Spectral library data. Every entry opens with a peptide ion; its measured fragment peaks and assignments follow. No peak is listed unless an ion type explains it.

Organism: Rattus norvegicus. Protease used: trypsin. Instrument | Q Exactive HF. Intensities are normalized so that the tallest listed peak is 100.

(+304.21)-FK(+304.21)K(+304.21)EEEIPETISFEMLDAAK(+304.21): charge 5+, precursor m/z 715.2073
pico m/z 120.0808, int. 51 "F immonium";
pico m/z 227.1028, int. 5 "int. PE";
pico m/z 305.2147, int. 13 "tag ion";
pico m/z 310.1400, int. 5 "int. PET-H2O";
pico m/z 328.1514, int. 6 "int. PET";
pico m/z 451.3202, int. 44 "y(1)";
pico m/z 522.3574, int. 23 "y(2)";
pico m/z 593.3945, int. 12 "y(3)";
pico m/z 708.4207, int. 13 "y(4)";
pico m/z 1574.9788, int. 6 "b(5)";
pico m/z 1676.0205, int. 8 "a(6)";
pico m/z 1704.0148, int. 64 "b(6)";
pico m/z 1789.1055, int. 19 "a(7)";
pico m/z 1817.1003, int. 100 "b(7)";
pico m/z 2043.1967, int. 43 "b(9)";
pico m/z 2126.2356, int. 34 "b(10)-H2O";
pico m/z 2144.2466, int. 46 "b(10)";
pico m/z 2239.3193, int. 5 "b(11)-H2O";
pico m/z 2326.3491, int. 35 "b(12)-H2O";
pico m/z 2344.3606, int. 10 "b(12)"
Certainty: 0.99

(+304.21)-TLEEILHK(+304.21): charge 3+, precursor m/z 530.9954
pico m/z 110.0712, int. 47 "H immonium";
pico m/z 251.1501, int. 4 "int. LH";
pico m/z 259.0923, int. 3 "int. EE";
pico m/z 294.6930, int. 35 "y(2)^2+";
pico m/z 305.2144, int. 15 "tag ion";
pico m/z 406.2621, int. 10 "b(1)";
pico m/z 451.3198, int. 70 "y(1)";
pico m/z 519.3460, int. 13 "b(2)";
pico m/z 588.3787, int. 48 "y(2)";
pico m/z 648.3863, int. 32 "b(3)";
pico m/z 701.4629, int. 23 "y(3)";
pico m/z 749.4361, int. 11 "a(4)";
pico m/z 777.4310, int. 100 "b(4)";
pico m/z 814.5474, int. 3 "y(4)";
pico m/z 862.5207, int. 8 "a(5)";
pico m/z 890.5151, int. 42 "b(5)";
pico m/z 943.5877, int. 2 "y(5)";
pico m/z 1003.5997, int. 17 "b(6)";
pico m/z 1590.9719, int. 11 "precursor"
Certainty: 0.99

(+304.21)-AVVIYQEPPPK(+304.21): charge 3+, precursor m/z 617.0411
pico m/z 136.0757, int. 39 "Y immonium";
pico m/z 167.1178, int. 3 "int. PP-CO";
pico m/z 195.1128, int. 5 "int. PP";
pico m/z 230.1136, int. 2 "int. QE-CO";
pico m/z 240.0978, int. 2 "int. QE-H2O";
pico m/z 258.1085, int. 6 "int. QE";
pico m/z 292.1292, int. 11 "int. YQ";
pico m/z 305.2144, int. 4 "tag ion";
pico m/z 348.2567, int. 2 "a(1)";
pico m/z 376.2515, int. 13 "b(1)";
pico m/z 421.1716, int. 3 "int. YQE";
pico m/z 447.3251, int. 3 "a(2)";
pico m/z 451.3199, int. 22 "y(1)";
pico m/z 475.3199, int. 29 "b(2)";
pico m/z 546.3937, int. 4 "a(3)";
pico m/z 548.3730, int. 81 "y(2)";
pico m/z 574.3883, int. 68 "b(3)";
pico m/z 627.4147, int. 1 "y(3)-H2O";
pico m/z 645.4254, int. 100 "y(3)";
pico m/z 659.4782, int. 4 "a(4)";
pico m/z 687.4725, int. 73 "b(4)";
pico m/z 742.4781, int. 66 "y(4)";
pico m/z 822.5405, int. 4 "a(5)";
pico m/z 850.5352, int. 19 "b(5)";
pico m/z 853.5099, int. 3 "y(5)-H2O";
pico m/z 950.5994, int. 1 "a(6)";
pico m/z 978.5942, int. 8 "b(6)";
pico m/z 1079.6428, int. 2 "a(7)";
pico m/z 1107.6368, int. 7 "b(7)"
Certainty: 0.99